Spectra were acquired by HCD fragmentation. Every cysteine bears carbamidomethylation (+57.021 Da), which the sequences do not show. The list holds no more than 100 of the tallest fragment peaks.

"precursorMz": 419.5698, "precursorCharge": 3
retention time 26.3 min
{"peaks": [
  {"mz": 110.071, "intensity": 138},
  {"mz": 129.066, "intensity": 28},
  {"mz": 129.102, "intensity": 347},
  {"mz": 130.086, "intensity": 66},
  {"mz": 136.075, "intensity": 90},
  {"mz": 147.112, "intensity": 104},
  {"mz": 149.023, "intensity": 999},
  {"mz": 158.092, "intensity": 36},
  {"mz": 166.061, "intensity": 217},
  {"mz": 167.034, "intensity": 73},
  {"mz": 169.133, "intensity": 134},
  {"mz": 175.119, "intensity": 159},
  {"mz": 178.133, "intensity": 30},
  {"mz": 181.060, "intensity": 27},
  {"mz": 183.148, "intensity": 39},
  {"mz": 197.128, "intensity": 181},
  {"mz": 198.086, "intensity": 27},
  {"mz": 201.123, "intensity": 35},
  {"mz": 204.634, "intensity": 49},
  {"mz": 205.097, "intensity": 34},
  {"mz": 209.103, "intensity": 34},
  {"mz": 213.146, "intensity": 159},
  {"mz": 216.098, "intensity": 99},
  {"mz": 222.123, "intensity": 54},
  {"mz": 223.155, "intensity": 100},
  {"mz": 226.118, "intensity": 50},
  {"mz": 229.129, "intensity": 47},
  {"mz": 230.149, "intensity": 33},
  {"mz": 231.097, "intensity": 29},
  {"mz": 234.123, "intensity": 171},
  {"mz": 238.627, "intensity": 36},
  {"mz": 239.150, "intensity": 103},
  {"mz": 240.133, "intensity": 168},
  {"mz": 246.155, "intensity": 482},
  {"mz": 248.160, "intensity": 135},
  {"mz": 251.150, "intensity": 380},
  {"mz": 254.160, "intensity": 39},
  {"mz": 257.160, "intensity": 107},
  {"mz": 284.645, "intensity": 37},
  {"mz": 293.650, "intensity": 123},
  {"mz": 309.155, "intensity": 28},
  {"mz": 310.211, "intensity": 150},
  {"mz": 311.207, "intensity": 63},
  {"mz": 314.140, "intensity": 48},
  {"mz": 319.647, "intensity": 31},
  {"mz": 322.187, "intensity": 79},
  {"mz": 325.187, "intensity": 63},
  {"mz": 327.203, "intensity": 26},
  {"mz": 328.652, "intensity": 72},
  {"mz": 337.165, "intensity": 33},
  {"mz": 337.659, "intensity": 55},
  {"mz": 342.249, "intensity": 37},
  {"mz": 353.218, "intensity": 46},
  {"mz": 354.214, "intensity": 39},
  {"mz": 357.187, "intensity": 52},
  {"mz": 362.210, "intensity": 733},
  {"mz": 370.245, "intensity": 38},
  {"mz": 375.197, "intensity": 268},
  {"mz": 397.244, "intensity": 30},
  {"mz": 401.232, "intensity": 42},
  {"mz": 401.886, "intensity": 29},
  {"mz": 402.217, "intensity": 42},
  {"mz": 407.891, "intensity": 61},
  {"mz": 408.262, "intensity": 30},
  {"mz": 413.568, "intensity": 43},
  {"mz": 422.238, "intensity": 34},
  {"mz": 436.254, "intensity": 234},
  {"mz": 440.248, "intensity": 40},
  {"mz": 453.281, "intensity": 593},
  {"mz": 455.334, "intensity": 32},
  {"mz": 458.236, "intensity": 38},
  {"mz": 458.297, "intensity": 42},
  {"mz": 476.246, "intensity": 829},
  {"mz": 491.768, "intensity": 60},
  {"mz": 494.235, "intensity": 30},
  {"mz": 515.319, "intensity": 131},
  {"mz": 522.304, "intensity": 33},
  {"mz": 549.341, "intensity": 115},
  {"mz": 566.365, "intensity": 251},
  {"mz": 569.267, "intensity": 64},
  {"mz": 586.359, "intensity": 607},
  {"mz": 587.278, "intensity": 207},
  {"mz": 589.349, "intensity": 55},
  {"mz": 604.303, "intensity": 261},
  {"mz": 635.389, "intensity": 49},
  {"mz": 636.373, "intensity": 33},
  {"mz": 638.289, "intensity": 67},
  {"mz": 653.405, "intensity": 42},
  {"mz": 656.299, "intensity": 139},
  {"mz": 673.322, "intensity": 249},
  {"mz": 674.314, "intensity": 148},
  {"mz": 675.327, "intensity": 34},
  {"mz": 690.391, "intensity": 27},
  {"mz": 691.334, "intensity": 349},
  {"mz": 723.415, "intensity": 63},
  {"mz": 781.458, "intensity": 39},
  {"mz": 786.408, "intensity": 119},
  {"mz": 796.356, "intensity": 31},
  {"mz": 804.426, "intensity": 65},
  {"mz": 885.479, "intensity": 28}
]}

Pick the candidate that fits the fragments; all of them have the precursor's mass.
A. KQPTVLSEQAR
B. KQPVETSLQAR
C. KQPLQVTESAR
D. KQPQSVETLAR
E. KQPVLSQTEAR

It is E, KQPVLSQTEAR.

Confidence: 99%
Fragment ions: 476.25 y(4) | 453.28 b(4) | 246.16 y(2) | 691.33 y(6) | 375.20 y(3) | 604.30 y(5) | 566.37 b(5) | 673.32 y(6)-H2O | 436.25 b(4)-NH3 | 587.28 y(5)-NH3 | 197.13 PV internal | 240.13 b(2)-NH3 | 175.12 y(1) | 310.21 PVL internal | 674.31 y(6)-NH3 | 169.13 PV-CO internal | 293.65 y(5)-H2O++ | 786.41 y(7)-H2O | 549.34 b(5)-NH3 | 257.16 b(2) | 239.15 b(2)-H2O | 216.10 SQ internal | 804.43 y(7) | 325.19 QPV internal | 491.77 y(9)-H2O++ | 337.66 y(6)-NH3++ | 357.19 y(3)-H2O | 226.12 QP internal | 635.39 b(6)-H2O | 229.13 y(2)-NH3 | 413.57 p-H2O+++ | 653.41 b(6) | 354.21 b(3) | 781.46 b(7) | 458.24 y(4)-H2O | 158.09 y(1)-NH3 | 238.63 y(4)++ | 201.12 LS internal | 337.17 y(6)-H2O++ | 636.37 b(6)-NH3 | 397.24 PVLS internal | 231.10 TE internal | 885.48 y(8)-H2O | 198.09 SQ-H2O internal | 327.20 b(6)++